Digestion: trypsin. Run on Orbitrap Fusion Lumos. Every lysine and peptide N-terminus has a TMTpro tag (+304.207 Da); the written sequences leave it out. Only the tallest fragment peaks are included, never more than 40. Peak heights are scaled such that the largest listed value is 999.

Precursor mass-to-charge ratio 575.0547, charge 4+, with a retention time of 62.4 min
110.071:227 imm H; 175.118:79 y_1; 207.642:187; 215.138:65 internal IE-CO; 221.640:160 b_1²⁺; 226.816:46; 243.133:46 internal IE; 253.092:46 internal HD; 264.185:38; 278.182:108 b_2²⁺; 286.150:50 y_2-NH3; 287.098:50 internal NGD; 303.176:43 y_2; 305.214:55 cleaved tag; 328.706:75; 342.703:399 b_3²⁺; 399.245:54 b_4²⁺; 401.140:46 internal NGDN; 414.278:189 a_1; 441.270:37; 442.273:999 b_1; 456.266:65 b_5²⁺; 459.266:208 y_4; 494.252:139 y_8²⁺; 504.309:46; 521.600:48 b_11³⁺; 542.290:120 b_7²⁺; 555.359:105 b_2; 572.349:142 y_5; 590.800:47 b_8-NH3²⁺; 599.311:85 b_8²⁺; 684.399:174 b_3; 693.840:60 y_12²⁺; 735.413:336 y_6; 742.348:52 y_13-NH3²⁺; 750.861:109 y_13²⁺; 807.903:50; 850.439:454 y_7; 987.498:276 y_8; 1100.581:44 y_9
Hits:
  HIEINGDNLHDYLGVQR (very high, 99%)
Modifications: only the fixed ones | Calculated mass: 2296.1885 Da | Mass error: +0.5 ppm | Matched intensity: 91% | Bond coverage: 14 of 16 | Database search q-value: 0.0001 | Neutral mass: 2296.190 Da | Order not fixed by the main ion series: G6-D7, G14-V15